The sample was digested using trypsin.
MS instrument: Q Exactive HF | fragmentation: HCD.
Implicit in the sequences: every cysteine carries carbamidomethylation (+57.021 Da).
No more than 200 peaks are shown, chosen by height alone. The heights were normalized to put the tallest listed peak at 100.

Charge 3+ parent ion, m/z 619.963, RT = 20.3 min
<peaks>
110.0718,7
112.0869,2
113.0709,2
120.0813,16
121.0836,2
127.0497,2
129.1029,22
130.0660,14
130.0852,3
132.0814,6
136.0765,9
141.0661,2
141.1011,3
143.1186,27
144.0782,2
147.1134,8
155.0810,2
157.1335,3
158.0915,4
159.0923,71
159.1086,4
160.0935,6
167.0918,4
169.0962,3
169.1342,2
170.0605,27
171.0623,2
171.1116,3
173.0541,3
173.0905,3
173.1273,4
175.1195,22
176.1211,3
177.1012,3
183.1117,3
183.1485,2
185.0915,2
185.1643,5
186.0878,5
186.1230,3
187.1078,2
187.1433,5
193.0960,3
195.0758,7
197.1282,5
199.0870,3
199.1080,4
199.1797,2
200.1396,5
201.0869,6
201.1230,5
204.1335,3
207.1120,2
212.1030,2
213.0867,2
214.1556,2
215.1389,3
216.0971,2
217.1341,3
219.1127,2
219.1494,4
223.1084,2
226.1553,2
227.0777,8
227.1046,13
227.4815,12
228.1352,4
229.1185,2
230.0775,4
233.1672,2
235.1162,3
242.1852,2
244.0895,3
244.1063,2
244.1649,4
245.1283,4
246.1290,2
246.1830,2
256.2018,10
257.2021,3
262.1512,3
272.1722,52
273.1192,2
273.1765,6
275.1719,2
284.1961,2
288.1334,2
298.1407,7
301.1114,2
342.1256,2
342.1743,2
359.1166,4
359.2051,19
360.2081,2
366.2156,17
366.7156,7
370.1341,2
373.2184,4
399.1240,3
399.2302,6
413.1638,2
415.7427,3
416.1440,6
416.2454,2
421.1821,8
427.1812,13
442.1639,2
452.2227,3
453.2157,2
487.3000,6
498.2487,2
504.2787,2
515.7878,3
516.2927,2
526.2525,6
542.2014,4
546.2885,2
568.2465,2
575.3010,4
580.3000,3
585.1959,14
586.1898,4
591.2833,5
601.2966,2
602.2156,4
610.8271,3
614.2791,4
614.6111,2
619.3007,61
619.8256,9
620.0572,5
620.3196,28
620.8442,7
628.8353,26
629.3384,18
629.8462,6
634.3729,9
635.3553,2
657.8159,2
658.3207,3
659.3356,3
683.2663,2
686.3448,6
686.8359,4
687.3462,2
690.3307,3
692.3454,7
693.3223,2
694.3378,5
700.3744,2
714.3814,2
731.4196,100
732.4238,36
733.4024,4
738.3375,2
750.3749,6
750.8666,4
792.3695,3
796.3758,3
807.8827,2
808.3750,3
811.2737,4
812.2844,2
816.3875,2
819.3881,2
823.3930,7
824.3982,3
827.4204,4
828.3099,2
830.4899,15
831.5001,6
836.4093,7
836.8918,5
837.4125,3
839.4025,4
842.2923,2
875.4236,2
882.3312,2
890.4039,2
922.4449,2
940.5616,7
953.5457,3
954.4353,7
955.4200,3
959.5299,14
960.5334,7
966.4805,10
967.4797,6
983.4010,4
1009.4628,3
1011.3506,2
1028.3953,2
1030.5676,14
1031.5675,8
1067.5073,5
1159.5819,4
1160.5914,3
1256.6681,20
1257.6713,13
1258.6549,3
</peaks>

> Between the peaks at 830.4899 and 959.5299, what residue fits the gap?
It works out to 129.0400, which fits glutamate (E) (residue mass 129.0426).

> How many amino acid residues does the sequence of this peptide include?
17 residues long.

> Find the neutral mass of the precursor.
It is 1856.867 Da, since (m/z − 1.00728) × 3 gives that value.

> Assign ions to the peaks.
175.1195: y1
262.1512: y2
359.2051: y3
487.3000: y4
634.3729: y5
731.4196: y6
366.2156: y6++
830.4899: y7
415.7427: y7++
959.5299: y8
1030.5676: y9
515.7878: y9++
1256.6681: y11
628.8353: y11++
686.3448: y12++
750.3749: y14++
807.8827: y15++
836.4093: y16++
244.1063: b2
602.2156: b6
828.3099: b8
1028.3953: b10
158.0915: y1-NH3
245.1283: y2-NH3
342.1743: y3-NH3
399.1240: b4-NH3
585.1959: b6-NH3
882.3312: b9-NH3
169.1342: internal-VP-CO
173.0541: internal-GN[Deamidated]
173.0905: internal-EA-CO
185.0915: internal-PS
197.1282: internal-VP
199.1080: internal-PE-CO
201.0869: internal-EA
201.1230: internal-EV-CO
213.0867: internal-DP
226.1553: internal-KP
227.1046: internal-PE
229.1185: internal-EV
230.0775: internal-GN[Deamidated]G
298.1407: internal-PEA
427.1812: internal-PEAE
526.2525: internal-PEAEV
112.0869: immonium R-NH3
120.0813: immonium F
159.0923: immonium W
121.0836: immonium F isotope
160.0935: immonium W isotope
176.1211: y1 isotope
360.2081: y3 isotope
366.7156: y6++ isotope
416.2454: y7++ isotope
516.2927: y9++ isotope
629.3384: y11++ isotope
732.4238: y6 isotope
831.5001: y7 isotope
960.5334: y8 isotope
1031.5675: y9 isotope
1257.6713: y11 isotope

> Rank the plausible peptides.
{"WGN[Deamidated]GADPEAEVPFKPSR": "fairly high, 95%"}

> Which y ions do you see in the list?
y1, y2, y3, y4, y5, y6, y7, y8, y9, y11, y12, y14, y15 and y16.

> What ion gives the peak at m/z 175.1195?
Ion: y1. m/z: 175.1195. Corresponds to the last residue (R), charge 1+.

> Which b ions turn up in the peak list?
b2, b6, b8 and b10.